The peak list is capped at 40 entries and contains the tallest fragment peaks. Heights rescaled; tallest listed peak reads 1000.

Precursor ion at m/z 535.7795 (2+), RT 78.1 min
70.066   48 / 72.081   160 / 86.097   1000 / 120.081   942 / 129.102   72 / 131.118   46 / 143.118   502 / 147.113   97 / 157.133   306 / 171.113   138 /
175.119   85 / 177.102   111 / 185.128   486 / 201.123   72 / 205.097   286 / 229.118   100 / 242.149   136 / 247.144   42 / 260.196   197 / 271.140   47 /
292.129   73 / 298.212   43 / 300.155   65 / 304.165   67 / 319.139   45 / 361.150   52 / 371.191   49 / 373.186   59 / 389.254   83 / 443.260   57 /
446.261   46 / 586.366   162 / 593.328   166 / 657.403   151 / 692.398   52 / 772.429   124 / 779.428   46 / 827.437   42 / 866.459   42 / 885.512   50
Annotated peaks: 86.097 (L/I immonium) | 120.081 (F immonium) | 205.097 (b2) | 260.196 (y2) | 593.328 (y5) | 72.081 (V immonium) | 177.102 (a2) | 229.118 (internal-DI) | 147.113 (y1) | 292.129 (b3) | 129.102 (y1-H2O) | 201.123 (internal-DI-CO) | 300.155 (internal-ADI) | 692.398 (y6) | 361.150 (b4-H2O) | 779.428 (y7) | 446.261 (y4) | 866.459 (y8) | 247.144 (internal-VF)
Likeliest peptide: FGSSVFADIK 99%
Mods: none
Theoretical neutral mass: 1069.5444 Da
Precursor error: +0.0 ppm
From protein: Aminomethyltransferase (CNAG_02818, J9VQB8)
Organism: Cryptococcus neoformans
Precursor neutral mass: 1069.544 Da
Residues whose order the peaks leave open: F1-G2, A7-D8
Apparently also in the isolation window: LALDAGQIIR (2+), giving 175.119 (y1) | 185.128 (b2) | 298.212 (b3) | 586.366 (y5) | 657.403 (y6) | 772.429 (y7) | 885.512 (y8)

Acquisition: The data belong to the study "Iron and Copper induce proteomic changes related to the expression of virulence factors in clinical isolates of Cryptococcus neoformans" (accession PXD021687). Organism(s): Cryptococcus neoformans VNI. Recorded for this sample: strain: clinical isolate 2807 (VNI); material: cytoplasmic protein extract of yeast cells; medium: minimal medium. The proteins had been digested by trypsin. Spectra from Q Exactive HF.